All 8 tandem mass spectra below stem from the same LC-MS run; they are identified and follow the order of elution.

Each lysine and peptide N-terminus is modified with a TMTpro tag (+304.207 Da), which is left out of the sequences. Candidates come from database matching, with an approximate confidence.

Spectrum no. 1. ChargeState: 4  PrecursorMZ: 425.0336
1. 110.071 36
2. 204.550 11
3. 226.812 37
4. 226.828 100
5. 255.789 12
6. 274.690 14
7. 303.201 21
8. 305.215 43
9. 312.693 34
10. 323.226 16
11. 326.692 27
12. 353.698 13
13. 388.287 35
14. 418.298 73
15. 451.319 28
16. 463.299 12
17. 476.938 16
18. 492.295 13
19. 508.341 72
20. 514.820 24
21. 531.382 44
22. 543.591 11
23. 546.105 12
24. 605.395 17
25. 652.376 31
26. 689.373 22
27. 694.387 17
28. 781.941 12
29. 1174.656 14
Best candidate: LIEKPGK
Estimated confidence: firm, 99%
Other candidates: nothing close
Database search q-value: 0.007
Annotated peaks: 418.298 b1, 508.341 y2, 531.382 b2, 305.215 whole tag, 451.319 y1, 303.201 y3^2, 605.395 y3

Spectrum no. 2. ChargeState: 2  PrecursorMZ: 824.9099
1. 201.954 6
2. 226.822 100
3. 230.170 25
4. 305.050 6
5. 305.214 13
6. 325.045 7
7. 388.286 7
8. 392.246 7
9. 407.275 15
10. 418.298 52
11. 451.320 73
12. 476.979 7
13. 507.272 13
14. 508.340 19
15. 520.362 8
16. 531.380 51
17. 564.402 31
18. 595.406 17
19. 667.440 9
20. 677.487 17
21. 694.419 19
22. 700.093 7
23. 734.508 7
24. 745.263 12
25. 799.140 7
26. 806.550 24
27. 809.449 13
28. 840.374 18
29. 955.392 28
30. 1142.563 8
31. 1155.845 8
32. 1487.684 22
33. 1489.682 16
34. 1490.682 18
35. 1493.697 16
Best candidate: SDSMDDWGK
Estimated confidence: firm, 99%
Other candidates: nothing close
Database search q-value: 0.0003
Annotated peaks: 451.320 y1, 955.392 b6, 508.340 y2, 694.419 y3, 840.374 b5, 305.214 whole tag, 507.272 b2, 809.449 y4, 392.246 b1

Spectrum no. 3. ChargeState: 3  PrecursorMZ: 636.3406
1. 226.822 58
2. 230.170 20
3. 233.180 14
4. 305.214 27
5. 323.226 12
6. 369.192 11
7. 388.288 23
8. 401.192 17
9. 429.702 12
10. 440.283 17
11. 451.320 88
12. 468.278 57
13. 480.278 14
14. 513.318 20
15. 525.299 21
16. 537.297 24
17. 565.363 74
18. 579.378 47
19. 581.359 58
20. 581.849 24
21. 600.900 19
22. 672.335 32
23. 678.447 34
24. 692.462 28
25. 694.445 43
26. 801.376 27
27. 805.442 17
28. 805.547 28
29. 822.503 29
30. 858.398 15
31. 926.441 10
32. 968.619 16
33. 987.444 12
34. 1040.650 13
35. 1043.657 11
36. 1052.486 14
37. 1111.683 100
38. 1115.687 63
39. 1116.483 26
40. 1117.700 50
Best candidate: YGM(ox)EGEEILNK
Estimated confidence: firm, 99%
Other candidates: nothing close
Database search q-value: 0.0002
Annotated peaks: 451.320 y1, 565.363 y2, 468.278 b1, 678.447 y3, 672.335 b3, 305.214 whole tag, 801.376 b4, 1116.483 b7, 525.299 b2, 440.283 a1, 858.398 b5, 1052.486 b7-64, 987.444 b6

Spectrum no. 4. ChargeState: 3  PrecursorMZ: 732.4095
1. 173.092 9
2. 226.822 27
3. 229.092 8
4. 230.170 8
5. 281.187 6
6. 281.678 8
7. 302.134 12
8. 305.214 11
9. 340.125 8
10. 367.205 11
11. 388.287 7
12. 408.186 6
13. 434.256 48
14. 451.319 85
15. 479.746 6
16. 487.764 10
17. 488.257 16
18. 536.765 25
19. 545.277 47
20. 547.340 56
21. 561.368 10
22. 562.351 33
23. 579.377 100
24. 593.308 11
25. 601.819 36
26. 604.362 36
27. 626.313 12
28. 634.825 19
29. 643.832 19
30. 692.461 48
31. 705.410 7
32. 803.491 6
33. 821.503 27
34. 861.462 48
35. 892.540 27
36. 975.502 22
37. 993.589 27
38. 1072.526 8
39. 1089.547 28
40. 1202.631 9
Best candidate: EIGEQNNLTAEIQK
Estimated confidence: firm, 99%
Other candidates: nothing close
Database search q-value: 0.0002
Annotated peaks: 579.377 y2, 451.319 y1, 547.340 b2, 434.256 b1, 692.461 y3, 861.462 b5, 604.362 b3, 562.351 y2-17, 1089.547 b7, 993.589 y6, 892.540 y5, 821.503 y4, 975.502 b6, 302.134 internal-TAE, 305.214 whole tag, 561.368 y2-18, 173.092 internal-TA, 1202.631 b8, 229.092 internal-NN, 281.678 y2-17^2, 1072.526 b7-17, 803.491 y4-18

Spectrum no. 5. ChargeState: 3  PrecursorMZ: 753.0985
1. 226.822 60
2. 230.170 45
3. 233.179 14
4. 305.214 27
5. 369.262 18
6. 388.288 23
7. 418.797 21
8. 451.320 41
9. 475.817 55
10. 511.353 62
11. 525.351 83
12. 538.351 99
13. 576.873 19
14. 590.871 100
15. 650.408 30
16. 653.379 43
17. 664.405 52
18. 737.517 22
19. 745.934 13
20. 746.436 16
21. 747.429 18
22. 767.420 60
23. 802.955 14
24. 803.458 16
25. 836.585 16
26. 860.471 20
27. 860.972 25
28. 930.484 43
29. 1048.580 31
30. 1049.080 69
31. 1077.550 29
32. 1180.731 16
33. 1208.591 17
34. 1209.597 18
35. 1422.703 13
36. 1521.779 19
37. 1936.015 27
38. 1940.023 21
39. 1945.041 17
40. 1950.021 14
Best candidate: KVGGVMFYNDSK
Estimated confidence: firm, 99%
Other candidates: nothing close
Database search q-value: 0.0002
Annotated peaks: 590.871 b6^2, 538.351 y2, 525.351 b5^2, 767.420 y4, 475.817 b4^2, 664.405 b7^2, 930.484 y5, 653.379 y3, 451.320 y1, 1077.550 y6, 305.214 whole tag, 860.972 b10^2+i, 737.517 b1, 418.797 b2^2, 860.471 b10^2, 1209.597 y7+i, 747.429 parent-17^3, 369.262 b1^2, 1208.591 y7, 836.585 b2, 803.458 b9^2+i, 1180.731 b6, 746.436 b8^2+i, 802.955 b9^2, 745.934 b8^2

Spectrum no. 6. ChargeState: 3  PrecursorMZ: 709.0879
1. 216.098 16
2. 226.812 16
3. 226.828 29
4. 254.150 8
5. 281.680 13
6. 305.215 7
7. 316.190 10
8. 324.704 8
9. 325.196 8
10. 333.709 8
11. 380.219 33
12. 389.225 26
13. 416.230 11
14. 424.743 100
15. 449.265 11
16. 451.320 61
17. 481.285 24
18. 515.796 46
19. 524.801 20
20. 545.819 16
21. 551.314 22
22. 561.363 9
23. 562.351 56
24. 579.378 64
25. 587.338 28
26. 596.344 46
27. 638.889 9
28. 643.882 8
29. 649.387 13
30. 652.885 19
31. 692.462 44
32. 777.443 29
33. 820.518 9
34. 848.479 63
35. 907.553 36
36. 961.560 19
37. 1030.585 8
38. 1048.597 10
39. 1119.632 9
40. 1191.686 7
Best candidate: SGISQALSAVSQLQK
Estimated confidence: firm, 99%
Other candidates: nothing close
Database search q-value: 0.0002
Annotated peaks: 579.378 y2, 848.479 b6, 451.320 y1, 562.351 b3, 692.462 y3, 907.553 y5, 777.443 b5, 961.560 b7, 216.098 internal-SQ, 281.680 y2-17^2, 649.387 b4, 449.265 b2, 1048.597 b8, 561.363 y2-18, 820.518 y4, 1119.632 b9, 1030.585 b8-18, 305.215 whole tag

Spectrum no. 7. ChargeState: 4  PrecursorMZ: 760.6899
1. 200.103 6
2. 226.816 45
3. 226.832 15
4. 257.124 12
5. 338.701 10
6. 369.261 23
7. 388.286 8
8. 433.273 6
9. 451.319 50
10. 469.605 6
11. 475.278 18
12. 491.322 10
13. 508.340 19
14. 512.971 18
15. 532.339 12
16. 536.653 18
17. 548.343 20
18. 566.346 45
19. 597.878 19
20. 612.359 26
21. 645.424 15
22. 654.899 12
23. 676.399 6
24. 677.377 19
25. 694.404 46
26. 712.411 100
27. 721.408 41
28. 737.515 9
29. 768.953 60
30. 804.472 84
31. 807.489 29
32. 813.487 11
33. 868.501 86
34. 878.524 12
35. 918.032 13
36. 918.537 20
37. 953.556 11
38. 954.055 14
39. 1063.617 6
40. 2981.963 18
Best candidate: KPFNVNDLAQVAANAALQDK
Estimated confidence: firm, 99%
Other candidates: nothing close
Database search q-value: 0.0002
Annotated peaks: 712.411 b7^2, 868.501 b10^2, 804.472 b9^2, 768.953 b8^2, 451.319 y1, 694.404 y3, 566.346 y2, 807.489 y4, 369.261 b1^2, 918.537 b11^2+i, 548.343 b4^2, 677.377 y3-17, 597.878 b5^2, 954.055 b12^2+i, 918.032 b11^2, 878.524 y5, 654.899 b6^2, 257.124 internal-AAN, 953.556 b12^2, 491.322 b3^2, 338.701 y3-18^2, 737.515 b1, 676.399 y3-18, 200.103 internal-AQ

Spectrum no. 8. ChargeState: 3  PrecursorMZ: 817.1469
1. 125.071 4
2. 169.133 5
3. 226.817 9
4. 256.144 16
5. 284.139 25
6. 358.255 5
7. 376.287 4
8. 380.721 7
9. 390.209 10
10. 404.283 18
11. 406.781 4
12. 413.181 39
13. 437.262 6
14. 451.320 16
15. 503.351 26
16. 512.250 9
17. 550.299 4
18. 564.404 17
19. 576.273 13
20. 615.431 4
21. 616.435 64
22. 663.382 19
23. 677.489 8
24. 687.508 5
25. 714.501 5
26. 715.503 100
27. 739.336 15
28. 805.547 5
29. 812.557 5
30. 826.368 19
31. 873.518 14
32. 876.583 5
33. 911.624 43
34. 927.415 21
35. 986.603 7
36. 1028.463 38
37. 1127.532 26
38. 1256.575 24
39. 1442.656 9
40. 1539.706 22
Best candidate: MNLPILSSADVQAQLLK
Estimated confidence: good, 90%
Other candidates: nothing close
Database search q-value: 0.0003
Annotated peaks: 663.382 b3, 564.404 y2, 451.320 y1, 873.518 b5, 677.489 y3, 986.603 b6, 876.583 y5, 805.547 y4, 550.299 b2

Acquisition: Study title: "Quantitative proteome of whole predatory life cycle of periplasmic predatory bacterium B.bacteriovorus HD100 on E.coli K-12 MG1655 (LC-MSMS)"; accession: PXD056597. Source species: Bdellovibrio bacteriovorus HD100. Cleavage enzyme: trypsin. The measurements were made on Orbitrap Fusion Lumos.